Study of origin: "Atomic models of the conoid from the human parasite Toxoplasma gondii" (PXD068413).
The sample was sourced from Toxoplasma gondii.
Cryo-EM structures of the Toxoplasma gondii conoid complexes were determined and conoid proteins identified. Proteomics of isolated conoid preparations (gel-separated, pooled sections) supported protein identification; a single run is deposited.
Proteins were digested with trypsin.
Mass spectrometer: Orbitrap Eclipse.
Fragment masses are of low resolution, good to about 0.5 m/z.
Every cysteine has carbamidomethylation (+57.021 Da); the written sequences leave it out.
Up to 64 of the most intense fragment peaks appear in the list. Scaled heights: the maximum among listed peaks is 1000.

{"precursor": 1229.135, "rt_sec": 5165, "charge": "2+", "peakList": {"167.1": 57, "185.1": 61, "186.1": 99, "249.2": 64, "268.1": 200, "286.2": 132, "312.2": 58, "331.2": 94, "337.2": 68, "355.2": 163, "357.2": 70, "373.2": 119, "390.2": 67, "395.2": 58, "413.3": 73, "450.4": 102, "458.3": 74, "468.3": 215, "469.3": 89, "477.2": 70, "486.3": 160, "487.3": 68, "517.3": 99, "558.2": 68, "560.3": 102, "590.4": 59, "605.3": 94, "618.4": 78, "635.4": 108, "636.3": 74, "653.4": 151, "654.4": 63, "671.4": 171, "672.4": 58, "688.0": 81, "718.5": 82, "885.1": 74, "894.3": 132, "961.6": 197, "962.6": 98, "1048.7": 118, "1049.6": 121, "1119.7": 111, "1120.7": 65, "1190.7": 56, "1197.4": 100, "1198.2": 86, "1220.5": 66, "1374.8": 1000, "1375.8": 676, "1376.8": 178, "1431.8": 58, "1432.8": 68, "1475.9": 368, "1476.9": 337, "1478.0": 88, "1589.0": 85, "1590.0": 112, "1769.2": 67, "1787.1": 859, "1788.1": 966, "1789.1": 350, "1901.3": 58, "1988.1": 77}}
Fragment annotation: y3 +GVR (331.2) | y5 +GE (517.3) | y9 (961.6) | y10 +S (1048.7) | y11 +A (1119.7) | y12 +A (1190.7) | y14 +PS (1374.8) | y14(2+) (688.0) | y15 +T (1475.9) | y16 +L (1589.0) | y18 +PT (1787.1) | y18(2+) (894.3) | b2 +GQ (186.1) | b6 (558.2) | b7 +L (671.4) | y18-H2O (1769.2) | y18-H2O(2+) (885.1) | b7-H2O (653.4) | b7+i (672.4) | y9+i (962.6) | y11+i (1120.7) | y14+i (1375.8) | y15+i (1476.9) | y18+i (1788.1)
Proposed peptide: GQPSTSLPTLTPSAASPFSLGEGVR [99%]
Modified residues: none; Bonds covered: 12 of 24; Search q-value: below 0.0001; Source protein: Myosin J (TGME49_257470, A0A125YHI7); Residues: 1776-1800; Species: Toxoplasma gondii; Measured neutral mass: 2456.255 Da; Order not fixed by the main ion series: G1-Q2, P3-S6, P8-T9, P12-S13, P17-L20, G21-E22, G23-R25